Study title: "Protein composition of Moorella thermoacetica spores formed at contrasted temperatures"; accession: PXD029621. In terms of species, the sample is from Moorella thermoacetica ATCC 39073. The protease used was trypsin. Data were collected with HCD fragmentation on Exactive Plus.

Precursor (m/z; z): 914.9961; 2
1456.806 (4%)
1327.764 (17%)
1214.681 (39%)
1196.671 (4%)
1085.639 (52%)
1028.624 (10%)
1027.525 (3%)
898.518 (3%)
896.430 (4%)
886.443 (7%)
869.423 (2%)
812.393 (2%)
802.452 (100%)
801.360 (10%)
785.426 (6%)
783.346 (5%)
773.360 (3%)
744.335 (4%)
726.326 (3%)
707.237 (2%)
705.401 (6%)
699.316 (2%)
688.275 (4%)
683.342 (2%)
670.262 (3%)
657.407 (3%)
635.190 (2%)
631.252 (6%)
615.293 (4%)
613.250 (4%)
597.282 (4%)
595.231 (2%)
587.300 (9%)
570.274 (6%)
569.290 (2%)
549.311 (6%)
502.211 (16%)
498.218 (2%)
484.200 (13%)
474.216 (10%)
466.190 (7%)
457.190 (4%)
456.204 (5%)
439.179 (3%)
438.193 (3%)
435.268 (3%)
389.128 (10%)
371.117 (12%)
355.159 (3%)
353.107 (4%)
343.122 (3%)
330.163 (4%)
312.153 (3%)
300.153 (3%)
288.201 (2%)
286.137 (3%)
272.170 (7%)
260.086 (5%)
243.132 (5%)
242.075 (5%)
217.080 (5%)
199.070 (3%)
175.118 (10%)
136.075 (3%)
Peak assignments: 175.12 [y1] | 199.07 [int SE-H2O] | 217.08 [int SE] | 242.08 [int DGS-H2O] | 243.13 [int EL] | 260.09 [int DGS] | 286.14 [b3] | 288.20 [y2] | 300.15 [int LEG] | 312.15 [int SEL-H2O] | 330.16 [int SEL] | 355.16 [b4-H2O] | 389.13 [int DGSE] | 435.27 [y3] | 474.22 [a5] | 484.20 [b5-H2O] | 502.21 [b5] | 549.31 [y4] | 587.30 [a6] | 597.28 [b6-H2O] | 615.29 [b6] | 705.40 [y6] | 726.33 [b7-H2O] | 744.34 [b7] | 773.36 [a8] | 783.35 [b8-H2O] | 785.43 [y7-NH3] | 801.36 [b8] | 802.45 [y7] | 896.43 [b9-H2O] | 1027.53 [b10] | 1028.62 [y9] | 1085.64 [y10] | 1196.67 [y11-H2O] | 1214.68 [y11] | 1327.76 [y12] | 1456.81 [y13]
What it could be: {"LDGSELEGILPGVNFLR": 0.99}
Modified residues: none | Elemental formula: C82H133N21O26 | Mass error: +2.5 ppm | Intensity explained: 79% | Bond coverage: 12 of 16 | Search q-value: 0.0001